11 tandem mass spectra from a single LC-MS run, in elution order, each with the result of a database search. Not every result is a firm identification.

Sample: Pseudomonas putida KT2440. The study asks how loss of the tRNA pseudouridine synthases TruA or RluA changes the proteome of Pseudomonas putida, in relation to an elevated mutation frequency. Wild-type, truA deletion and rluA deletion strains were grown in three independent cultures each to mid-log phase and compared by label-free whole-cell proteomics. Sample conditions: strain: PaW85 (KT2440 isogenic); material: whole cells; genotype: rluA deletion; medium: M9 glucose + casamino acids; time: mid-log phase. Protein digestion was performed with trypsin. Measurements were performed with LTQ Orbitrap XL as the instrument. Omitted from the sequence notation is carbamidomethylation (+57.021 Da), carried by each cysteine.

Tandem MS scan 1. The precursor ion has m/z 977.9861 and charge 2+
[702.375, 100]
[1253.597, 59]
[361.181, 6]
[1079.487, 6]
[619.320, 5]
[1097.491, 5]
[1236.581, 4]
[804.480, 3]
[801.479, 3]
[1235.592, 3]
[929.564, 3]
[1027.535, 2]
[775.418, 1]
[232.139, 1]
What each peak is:
y2	232.14
Top candidate: ADSGAPIVGPDRVVESGN[Deamidated]GR at M+1 (prob. 0.45); alternatively another sequence or form (prob. 0.55)
Precursor neutral mass: 1953.958 Da (M+1 peak)

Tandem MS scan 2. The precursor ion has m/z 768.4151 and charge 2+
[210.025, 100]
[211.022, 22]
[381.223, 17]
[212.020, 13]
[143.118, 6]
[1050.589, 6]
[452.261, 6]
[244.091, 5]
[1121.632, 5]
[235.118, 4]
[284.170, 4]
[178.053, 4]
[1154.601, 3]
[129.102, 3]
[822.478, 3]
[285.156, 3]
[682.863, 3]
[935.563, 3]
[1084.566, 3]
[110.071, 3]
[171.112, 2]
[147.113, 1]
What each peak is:
y1	147.11
y2	284.17
y3	381.22
y4	452.26
y7	822.48
y8	935.56
y9	1050.59
y10	1121.63
y12 2+	682.86
b2	171.11
b3	285.16
b11	1154.60
y1-H2O	129.10
a2	143.12
immonium H	110.07
Top candidate: GLNEADIEKLAPHK at M+1 (prob. 0.99)
Precursor neutral mass: 1534.816 Da (M+1 peak)
Residues the ladder does not order: G1-L2, E8-L10

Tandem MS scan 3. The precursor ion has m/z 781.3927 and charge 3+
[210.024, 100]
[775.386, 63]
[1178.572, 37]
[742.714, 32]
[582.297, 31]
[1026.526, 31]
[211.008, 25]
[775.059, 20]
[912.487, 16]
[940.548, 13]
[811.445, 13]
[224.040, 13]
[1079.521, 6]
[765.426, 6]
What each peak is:
y7	811.45
y8	912.49
y9	1026.53
y10 2+	582.30
y19 3+	742.71
b9	1079.52
b10	1178.57
parent-H2O 3+	775.06
parent-NH3 3+	775.39
Top candidate: DGETRFYPLVHNTHESGILR at M+1 (prob. 0.90)
Protein's organism: Pseudomonas putida
Precursor neutral mass: 2341.156 Da (M+1 peak)
Residues the ladder does not order: G2-L9, H14-R20

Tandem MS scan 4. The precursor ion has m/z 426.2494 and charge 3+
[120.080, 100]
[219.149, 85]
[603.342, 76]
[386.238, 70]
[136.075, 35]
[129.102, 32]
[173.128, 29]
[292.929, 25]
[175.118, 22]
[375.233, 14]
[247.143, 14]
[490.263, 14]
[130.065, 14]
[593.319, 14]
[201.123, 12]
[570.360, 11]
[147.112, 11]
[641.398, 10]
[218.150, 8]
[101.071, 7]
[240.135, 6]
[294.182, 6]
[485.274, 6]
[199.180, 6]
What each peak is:
y1	147.11
y2	218.15
y4	386.24
y6	570.36
y7	641.40
b2	201.12
y1-H2O	129.10
a2	173.13
PAA internal	240.14
immonium Y	136.08
Top candidate: TVAYSLAAIPAAK at M+1 (prob. 0.99)
Protein's organism: Pseudomonas putida
Precursor neutral mass: 1275.726 Da (M+1 peak)
Residues the ladder does not order: T1-V2, A3-L6, A8-I9, P10-A11

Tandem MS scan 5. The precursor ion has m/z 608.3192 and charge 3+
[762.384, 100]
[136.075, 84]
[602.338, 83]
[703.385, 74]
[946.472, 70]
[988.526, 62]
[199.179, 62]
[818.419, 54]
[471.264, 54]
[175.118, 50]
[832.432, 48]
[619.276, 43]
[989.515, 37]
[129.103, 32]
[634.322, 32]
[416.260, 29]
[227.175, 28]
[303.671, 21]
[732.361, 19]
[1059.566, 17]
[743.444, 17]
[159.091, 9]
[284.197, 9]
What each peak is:
y1	175.12
y3	416.26
y4	602.34
y5	703.39
y6	832.43
y7	946.47
y8	1059.57
b4	471.26
b5	634.32
b6	762.38
b8	989.52
immonium Y	136.08
immonium W	159.09
Top candidate: SRLNYQLNETWQLR at M+2 (prob. 0.99)
Protein's organism: Pseudomonas putida
Precursor neutral mass: 1821.936 Da (M+2 peak)
Residues the ladder does not order: S1-N4, Q12-L13

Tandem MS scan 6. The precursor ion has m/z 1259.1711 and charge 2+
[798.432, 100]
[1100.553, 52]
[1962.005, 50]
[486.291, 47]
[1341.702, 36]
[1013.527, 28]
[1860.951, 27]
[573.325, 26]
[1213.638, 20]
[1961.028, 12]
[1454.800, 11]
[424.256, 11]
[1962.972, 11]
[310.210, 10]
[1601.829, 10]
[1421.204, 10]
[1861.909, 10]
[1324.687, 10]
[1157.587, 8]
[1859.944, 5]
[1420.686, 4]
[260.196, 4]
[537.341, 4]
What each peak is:
y2	260.20
y4	486.29
y5	573.33
y7	798.43
y10	1013.53
y11	1100.55
y12	1213.64
y13	1341.70
y14	1454.80
y15	1601.83
y18	1860.95
y19	1962.01
y13-NH3	1324.69
b3-H2O	310.21
b6-H2O	537.34
Top candidate: LTLAGVTGN[Deamidated]SFIQLSGGTPQSPELK at M+1 (prob. 0.45); alternatively LTLAGVTGNSFIQLSGGTPQSPELK at M+2 (prob. 0.45)
Protein's organism: Pseudomonas putida
Precursor neutral mass: 2516.328 Da (M+1 peak)

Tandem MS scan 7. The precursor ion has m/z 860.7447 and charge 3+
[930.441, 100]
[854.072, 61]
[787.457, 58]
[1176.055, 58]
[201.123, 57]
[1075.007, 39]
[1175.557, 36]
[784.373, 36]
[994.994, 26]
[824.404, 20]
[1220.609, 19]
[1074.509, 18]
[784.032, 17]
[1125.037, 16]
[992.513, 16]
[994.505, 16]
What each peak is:
y11 2+	824.40
y13 2+	930.44
y14 2+	994.51
y15 2+	1074.51
y16 2+	1125.04
y17 2+	1175.56
a2	201.12
parent-H2O 3+	854.07
y15 2+ M+1	1075.01
y17 2+ M+1	1176.06
Top candidate: EVTTCKPDYYRWEQWLFTR at M+2 (prob. 0.90)
Protein's organism: Pseudomonas putida
Precursor neutral mass: 2579.212 Da (M+2 peak)
Residues the ladder does not order: E1-V2, P7-D8, Y9-R19

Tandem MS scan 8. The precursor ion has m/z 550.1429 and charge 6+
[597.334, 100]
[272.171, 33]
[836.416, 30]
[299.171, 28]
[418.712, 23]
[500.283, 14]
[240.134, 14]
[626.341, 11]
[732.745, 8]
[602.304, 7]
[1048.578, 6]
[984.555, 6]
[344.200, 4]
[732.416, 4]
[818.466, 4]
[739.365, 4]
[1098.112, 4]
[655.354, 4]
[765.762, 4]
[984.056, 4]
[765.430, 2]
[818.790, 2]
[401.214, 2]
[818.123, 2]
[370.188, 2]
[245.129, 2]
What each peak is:
y2	272.17
y3	401.21
y4	500.28
y5	597.33
y5 2+	299.17
y17 3+	626.34
b24 3+	818.12
b3-H2O	240.13
FP internal	245.13
Top candidate: GTVVELDHLAAAIKDKHLIGAAIDVFPVEPR at M+1 (prob. 0.60); alternatively another sequence or form (prob. 0.40)
Precursor neutral mass: 3294.814 Da (M+1 peak)

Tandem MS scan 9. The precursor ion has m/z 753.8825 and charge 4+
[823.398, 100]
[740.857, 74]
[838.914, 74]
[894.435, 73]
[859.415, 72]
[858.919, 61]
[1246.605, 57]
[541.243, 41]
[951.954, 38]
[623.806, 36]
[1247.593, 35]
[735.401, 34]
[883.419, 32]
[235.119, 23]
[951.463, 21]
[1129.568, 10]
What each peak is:
y11	1246.61
y11 2+	623.81
y13 2+	740.86
y15 2+	838.91
y16-NH3 2+	894.44
y20-NH3 2+	1129.57
PH internal	235.12
Top candidate: FFNTLLGLNWQPVPHPFADHAQFSAR at M+2 (prob. 0.55); alternatively another sequence or form (prob. 0.45)
Precursor neutral mass: 3011.501 Da (M+2 peak)

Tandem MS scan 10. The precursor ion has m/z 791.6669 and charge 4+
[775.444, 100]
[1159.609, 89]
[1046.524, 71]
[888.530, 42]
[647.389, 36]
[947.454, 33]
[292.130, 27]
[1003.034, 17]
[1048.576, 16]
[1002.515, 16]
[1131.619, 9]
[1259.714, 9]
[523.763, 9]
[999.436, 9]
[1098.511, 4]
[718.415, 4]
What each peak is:
y5	647.39
y6	718.42
y7	775.44
y8	888.53
y13	1259.71
y20 2+	1002.52
b8	947.45
b9	1046.52
b9 2+	523.76
b10	1159.61
a10	1131.62
Top candidate: LAQRYDAEVIPGVCSMLGGASVLGAPLVYR at M+1 (prob. 0.85); alternatively another sequence or form (prob. 0.15)
Protein's organism: Pseudomonas putida
Precursor neutral mass: 3162.638 Da (M+1 peak)
Residues the ladder does not order: L1-E8, P11-L17, G18-V22, P26-R30

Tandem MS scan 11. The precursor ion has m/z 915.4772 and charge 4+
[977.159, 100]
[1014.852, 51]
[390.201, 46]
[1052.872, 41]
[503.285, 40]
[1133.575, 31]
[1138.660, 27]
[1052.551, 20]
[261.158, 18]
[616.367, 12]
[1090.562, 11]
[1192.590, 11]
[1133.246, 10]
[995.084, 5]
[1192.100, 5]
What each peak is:
y25 3+	977.16
y26 3+	1014.85
y27 3+	1052.55
y29 3+	1133.25
b2	261.16
b3	390.20
b4	503.29
b5	616.37
b27 3+	1052.87
y29 3+ M+1	1133.58
Top candidate: IFELILPEPNRGDFEELPDYLREGLTVHFAK at M+1 (prob. 0.55); alternatively another sequence or form (prob. 0.45)
Precursor neutral mass: 3657.880 Da (M+1 peak)